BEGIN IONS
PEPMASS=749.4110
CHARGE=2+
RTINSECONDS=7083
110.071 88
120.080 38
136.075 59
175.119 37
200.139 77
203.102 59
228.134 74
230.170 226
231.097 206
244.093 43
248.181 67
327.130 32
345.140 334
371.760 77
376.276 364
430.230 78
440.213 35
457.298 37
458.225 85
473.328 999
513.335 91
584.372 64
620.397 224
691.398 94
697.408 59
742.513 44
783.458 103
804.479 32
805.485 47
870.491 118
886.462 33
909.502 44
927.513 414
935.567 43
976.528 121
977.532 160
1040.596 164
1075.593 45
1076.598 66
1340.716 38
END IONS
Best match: TENLLGSYFPK[TMT6plex]
Confidence: firm
Other candidates: none close
PTMs: a TMT 6/10/11-plex tag on K11; Calculated mass: 1496.8078 Da; Error: -0.2 ppm; Matched intensity: 75%; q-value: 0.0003; Protein: Proteasome activator complex subunit 1 (PSME1, A0ABI7ZZE2); Location: 25-35; Measured neutral mass: 1496.807 Da; Stretches of unproven order: T1-E2
Peak assignments: 120.080 [imm F] | 136.075 [imm Y] | 200.139 [int(NL-CO)] | 203.102 [a2] | 228.134 [int(NL)] | 230.170 [whole tag] | 231.097 [b2] | 244.093 [int(EN)] | 327.130 [b3-H2O] | 345.140 [b3] | 376.276 [y1] | 430.230 [a4] | 440.213 [b4-H2O] | 458.225 [b4] | 473.328 [y2] | 620.397 [y3] | 783.458 [y4] | 870.491 [y5] | 909.502 [y6-H2O] | 927.513 [y6] | 1040.596 [y7]

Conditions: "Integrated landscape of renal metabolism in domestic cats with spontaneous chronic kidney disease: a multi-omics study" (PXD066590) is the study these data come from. The sample material stems from Felis catus. Experimental condition: material: kidney medulla. The digest was prepared with trypsin. Instrument | Orbitrap Fusion Lumos.